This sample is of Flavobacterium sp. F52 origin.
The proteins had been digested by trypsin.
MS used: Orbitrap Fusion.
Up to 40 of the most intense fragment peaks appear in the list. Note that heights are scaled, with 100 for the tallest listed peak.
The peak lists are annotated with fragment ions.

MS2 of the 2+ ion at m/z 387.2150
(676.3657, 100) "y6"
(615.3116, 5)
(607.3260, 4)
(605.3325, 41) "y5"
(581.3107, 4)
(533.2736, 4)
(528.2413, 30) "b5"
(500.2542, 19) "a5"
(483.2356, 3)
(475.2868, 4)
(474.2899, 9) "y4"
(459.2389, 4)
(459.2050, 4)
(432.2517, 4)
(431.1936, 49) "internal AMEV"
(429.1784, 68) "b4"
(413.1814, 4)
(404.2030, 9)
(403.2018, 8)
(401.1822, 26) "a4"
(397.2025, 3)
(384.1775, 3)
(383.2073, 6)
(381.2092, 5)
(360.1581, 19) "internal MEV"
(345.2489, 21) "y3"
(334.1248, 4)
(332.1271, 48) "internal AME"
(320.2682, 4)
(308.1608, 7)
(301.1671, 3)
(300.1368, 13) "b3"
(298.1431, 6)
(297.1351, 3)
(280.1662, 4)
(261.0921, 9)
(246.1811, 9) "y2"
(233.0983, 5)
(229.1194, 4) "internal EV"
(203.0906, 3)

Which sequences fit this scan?
PAMEVVK
Posterior probability: 98%